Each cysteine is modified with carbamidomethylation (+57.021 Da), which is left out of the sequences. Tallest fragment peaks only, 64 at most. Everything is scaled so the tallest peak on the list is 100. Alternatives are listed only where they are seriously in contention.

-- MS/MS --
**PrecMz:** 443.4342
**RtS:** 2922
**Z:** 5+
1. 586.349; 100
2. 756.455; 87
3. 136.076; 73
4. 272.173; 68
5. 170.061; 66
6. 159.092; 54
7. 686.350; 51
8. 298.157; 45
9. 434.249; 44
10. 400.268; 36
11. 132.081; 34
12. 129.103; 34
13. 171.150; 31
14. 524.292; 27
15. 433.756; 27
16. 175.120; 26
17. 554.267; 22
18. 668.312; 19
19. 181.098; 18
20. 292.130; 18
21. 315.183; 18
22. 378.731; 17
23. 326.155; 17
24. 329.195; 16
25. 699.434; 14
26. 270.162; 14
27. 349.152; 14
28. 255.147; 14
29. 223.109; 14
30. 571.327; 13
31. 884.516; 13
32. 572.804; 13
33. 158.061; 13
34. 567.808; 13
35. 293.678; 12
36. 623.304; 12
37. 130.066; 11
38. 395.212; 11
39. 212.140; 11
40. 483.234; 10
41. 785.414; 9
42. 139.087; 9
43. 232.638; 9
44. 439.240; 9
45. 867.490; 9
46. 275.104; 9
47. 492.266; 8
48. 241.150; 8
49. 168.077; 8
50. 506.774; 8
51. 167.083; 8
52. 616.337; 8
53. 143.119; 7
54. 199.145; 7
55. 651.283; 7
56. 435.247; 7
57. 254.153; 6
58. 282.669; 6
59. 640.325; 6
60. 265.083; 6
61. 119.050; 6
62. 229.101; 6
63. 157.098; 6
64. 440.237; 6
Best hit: WKPPMIDNPSYQGIWKPR 0.99
Elemental formula: C104H153N27O25S; Explained intensity: 62%; Protein match: Calnexin (CANX, P27824); Measured neutral mass: 2212.135 Da; Order not shown by the fragments: W1-K2, I6-N8
Ions assigned:
y4: 586.349
y6: 756.455
imm. Y: 136.076
y2: 272.173
imm. W: 159.092
b2-NH3: 298.157
y7-NH3²⁺: 434.249
y3: 400.268
y8²⁺: 524.292
y1: 175.120
internal PPMID: 554.267
internal PPMIDN: 668.312
internal YQ: 292.130
b2: 315.183
y6²⁺: 378.731
internal PPM: 326.155
y5: 699.434
internal YQG: 349.152
b4²⁺: 255.147
y7: 884.516
y9²⁺: 567.808
y4²⁺: 293.678
b5-NH3: 623.304
b3-NH3: 395.212
b8-NH3²⁺: 483.234
internal PPMI: 439.240
y7-NH3: 867.490
b4-NH3: 492.266
y10²⁺: 616.337
b5: 640.325
internal PM: 229.101

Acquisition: The sample under study is from Homo sapiens. Protein cleavage by trypsin. The fragments were produced by HCD.